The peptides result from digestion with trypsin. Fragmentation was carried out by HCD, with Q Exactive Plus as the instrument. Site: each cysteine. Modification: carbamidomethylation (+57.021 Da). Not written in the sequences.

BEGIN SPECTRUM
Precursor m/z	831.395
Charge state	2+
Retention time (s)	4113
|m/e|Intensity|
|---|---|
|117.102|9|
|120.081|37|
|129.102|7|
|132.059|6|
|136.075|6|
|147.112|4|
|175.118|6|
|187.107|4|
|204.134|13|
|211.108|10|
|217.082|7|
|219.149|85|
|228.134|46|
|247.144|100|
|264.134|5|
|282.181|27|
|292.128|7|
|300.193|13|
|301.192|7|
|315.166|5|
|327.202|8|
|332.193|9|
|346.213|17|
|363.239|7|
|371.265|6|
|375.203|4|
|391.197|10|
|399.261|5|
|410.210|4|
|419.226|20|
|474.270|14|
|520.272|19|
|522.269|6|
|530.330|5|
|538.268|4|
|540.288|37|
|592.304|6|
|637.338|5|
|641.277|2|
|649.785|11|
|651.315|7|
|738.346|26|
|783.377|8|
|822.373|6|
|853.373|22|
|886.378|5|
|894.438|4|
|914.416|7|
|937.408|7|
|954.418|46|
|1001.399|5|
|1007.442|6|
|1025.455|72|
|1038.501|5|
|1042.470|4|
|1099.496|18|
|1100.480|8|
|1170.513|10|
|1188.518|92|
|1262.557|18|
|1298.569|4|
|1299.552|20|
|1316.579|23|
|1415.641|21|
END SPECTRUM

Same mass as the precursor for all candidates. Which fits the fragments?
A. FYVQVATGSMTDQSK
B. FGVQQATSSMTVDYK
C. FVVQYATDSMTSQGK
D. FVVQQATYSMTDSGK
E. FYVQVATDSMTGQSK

Best fit: C
How many b and y ions match? 7 for A, 1 for B, 17 for C, 8 for D and 11 for E.

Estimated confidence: secure, 99%
Fragment annotation:
147.112: y1
204.134: y2
332.193: y3
419.226: y4
520.272: y5
651.315: y6
738.346: y7
853.373: y8
954.418: y9
1025.455: y10
1188.518: y11
1316.579: y12
1415.641: y13
247.144: b2
346.213: b3
474.270: b4
637.338: b5
129.102: y1-18
187.107: y2-17
315.166: y3-17
1007.442: y10-18
1170.513: y11-18
1298.569: y12-18
1299.552: y12-17
649.785: y12-18(2+)
219.149: a2
217.082: int. TD
228.134: int. VQ
264.134: int. QY-28
292.128: int. QY
327.202: int. VVQ
391.197: int. VQY
120.081: F immonium
136.075: Y immonium